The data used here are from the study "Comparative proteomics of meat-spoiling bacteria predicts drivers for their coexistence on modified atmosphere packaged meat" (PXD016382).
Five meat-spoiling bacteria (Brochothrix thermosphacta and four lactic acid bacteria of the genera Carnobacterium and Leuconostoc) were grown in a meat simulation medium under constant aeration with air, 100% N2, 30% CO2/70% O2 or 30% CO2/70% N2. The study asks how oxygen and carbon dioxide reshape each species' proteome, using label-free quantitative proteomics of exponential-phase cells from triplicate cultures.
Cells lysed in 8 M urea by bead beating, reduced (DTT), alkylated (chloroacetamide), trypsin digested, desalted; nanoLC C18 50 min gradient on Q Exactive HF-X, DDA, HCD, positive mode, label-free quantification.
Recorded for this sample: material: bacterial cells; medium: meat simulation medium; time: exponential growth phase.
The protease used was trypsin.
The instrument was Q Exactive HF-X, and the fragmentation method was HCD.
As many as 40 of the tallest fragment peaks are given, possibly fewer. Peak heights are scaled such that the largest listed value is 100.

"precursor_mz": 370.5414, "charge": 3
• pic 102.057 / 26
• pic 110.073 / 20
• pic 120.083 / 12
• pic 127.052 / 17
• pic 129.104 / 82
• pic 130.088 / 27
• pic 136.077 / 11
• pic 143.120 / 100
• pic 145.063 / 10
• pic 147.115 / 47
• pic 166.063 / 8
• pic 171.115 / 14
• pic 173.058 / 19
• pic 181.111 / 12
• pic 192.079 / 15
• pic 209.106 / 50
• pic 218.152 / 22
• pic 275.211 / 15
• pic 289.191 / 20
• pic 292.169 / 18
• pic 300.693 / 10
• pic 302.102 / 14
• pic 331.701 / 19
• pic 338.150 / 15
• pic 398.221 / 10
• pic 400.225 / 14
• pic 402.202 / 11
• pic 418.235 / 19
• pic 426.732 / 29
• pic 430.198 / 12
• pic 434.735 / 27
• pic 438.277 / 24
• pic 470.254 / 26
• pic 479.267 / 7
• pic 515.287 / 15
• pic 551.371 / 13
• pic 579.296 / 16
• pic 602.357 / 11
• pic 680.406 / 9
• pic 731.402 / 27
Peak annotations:
- 147.115: y1
- 218.152: y2
- 289.191: y3
- 418.235: y4
- 602.357: y6
- 731.402: y7
- 434.735: y8 2+
- 470.254: y9 2+
- 171.115: b2
- 579.296: b6
- 129.104: y1-H2O
- 130.088: y1-NH3
- 400.225: y4-H2O
- 143.120: a2
- 181.111: int. AH-CO
- 209.106: int. AH
- 338.150: int. AHE
- 102.057: imm. E
- 110.073: imm. H
Peptide call: GLAHEALEAAK
Match probability: 99%
PTMs: none
Chemical formula: C48H80N14O16
Calculated mass: 1108.5877 Da
Mass error: +13.2 ppm
Matched intensity: 66%
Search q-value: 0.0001
Order taken from the database: G1-L2